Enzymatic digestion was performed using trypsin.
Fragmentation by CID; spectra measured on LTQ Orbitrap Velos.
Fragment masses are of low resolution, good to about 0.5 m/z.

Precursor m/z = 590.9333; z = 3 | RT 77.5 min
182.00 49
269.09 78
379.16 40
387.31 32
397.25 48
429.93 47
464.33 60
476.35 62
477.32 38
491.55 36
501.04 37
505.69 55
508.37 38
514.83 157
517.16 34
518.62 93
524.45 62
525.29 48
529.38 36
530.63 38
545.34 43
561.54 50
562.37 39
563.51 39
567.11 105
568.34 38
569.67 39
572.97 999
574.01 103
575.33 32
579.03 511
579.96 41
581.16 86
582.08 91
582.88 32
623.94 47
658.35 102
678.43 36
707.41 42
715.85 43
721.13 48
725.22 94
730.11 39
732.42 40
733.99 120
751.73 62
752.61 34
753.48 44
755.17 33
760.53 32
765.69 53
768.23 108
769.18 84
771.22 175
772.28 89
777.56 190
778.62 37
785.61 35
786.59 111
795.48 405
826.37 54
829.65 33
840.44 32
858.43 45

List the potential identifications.
1. FESFFLSSTEAQQSY [99%]

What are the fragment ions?
182.00 y1+; 269.09 y2+; 379.16 y3-H2O+; 397.25 y3+; 514.83 b9-H2O++; 579.03 b10-H2O++ or y5-NH3+; 658.35 b5+; 725.22 y6+; 771.22 b6+; 772.28 b6+ isotope; 786.59 b14-H2O++; 795.48 b14++; 826.37 y7+; 858.43 b7+